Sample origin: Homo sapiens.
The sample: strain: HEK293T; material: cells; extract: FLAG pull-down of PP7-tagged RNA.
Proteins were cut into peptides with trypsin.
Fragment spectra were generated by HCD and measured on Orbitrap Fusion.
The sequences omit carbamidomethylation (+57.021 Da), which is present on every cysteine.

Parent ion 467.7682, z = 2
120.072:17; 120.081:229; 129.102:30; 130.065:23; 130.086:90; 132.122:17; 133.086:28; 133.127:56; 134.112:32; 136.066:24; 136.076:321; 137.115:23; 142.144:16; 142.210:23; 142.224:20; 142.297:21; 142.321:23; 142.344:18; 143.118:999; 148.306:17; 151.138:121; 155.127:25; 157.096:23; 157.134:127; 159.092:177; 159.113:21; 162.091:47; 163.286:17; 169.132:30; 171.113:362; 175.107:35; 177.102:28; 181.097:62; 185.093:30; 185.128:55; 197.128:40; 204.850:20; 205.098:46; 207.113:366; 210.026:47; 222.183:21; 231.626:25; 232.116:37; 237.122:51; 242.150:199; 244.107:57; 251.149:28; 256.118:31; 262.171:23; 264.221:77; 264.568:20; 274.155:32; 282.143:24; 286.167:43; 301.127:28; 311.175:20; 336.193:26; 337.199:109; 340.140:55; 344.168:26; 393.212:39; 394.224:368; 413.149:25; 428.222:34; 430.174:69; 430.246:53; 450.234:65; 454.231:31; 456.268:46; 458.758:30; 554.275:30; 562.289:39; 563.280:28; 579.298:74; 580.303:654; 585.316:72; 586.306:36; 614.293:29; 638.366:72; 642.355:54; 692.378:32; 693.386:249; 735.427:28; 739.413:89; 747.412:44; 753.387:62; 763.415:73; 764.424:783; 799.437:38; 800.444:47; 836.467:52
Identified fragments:
151.138 y1
337.199 y3
394.224 y4
580.303 y5
693.386 y6
764.424 y7
171.113 b2
242.150 b3
133.127 y1-H2O
134.112 y1-NH3
262.171 y2-H2O
562.289 y5-H2O
563.280 y5-NH3
282.143 y5-NH3^2+
143.118 a2
458.758 precursor-H2O^2+
157.134 internal-IA-CO
185.128 internal-IA
244.107 internal-WG
301.127 internal-WGG
430.174 internal-WGGE
159.092 immonium W
Top hit: GIALWGGEK(+4)
Conf.: 99%
Mods: a SILAC label on K9; Monoisotopic mass: 933.5222 Da; Matched intensity: 57%; Bond coverage: 6 of 8; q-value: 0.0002; Protein match: Eukaryotic translation initiation factor 3 subunit B (EIF3B, P55884); Organism: Homo sapiens; Residues the ladder does not order: G1-I2, G7-E8